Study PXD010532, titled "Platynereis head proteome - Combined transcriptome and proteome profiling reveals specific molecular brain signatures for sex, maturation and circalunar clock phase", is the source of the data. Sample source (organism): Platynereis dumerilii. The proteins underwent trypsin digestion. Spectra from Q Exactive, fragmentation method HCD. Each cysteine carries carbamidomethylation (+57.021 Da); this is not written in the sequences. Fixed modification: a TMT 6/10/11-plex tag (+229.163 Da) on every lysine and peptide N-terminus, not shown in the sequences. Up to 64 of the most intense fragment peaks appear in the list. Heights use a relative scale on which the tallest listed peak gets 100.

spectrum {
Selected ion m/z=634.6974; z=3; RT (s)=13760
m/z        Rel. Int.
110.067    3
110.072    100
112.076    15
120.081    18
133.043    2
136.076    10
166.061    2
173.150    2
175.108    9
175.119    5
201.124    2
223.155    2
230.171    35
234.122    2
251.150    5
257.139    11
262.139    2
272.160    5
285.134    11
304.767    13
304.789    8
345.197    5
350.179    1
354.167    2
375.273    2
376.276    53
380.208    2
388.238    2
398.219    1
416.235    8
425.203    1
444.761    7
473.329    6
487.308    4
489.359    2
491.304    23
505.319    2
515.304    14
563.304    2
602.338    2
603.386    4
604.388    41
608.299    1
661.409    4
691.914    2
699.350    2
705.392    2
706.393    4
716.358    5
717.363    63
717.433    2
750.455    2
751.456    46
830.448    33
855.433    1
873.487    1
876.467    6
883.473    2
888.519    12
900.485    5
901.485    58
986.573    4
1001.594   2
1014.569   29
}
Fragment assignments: 376.276 -> y1, 491.304 -> y2, 604.388 -> y3, 751.456 -> y4, 888.519 -> y5, 444.761 -> y5²⁺, 1001.594 -> y6, 345.197 -> b1, 416.235 -> b2, 515.304 -> b3, 602.338 -> b4, 717.363 -> b5, 830.448 -> b6, 901.485 -> b7, 1014.569 -> b8, 706.393 -> b11²⁺, 699.350 -> b5-H2O, 883.473 -> b7-H2O, 388.238 -> a2, 487.308 -> a3, 873.487 -> a7, 986.573 -> a8, 223.155 -> int LH-CO, 251.150 -> int LH, 257.139 -> int HF-CO, 285.134 -> int HF, 398.219 -> int LHF, 110.072 -> immonium H, 120.081 -> immonium F, 230.171 -> whole tag
Putative IDs:
  DAVSDLALHFLDK, 99%
Molecular formula: C81[13C]8H142N18[15N]2O25
Precursor mass error: +2.1 ppm
Matched intensity: 82%
Cleavages seen: 12 of 12
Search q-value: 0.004
Source protein: T-complex protein 1 subunit delta (Q2N1A0)
Location: 246-258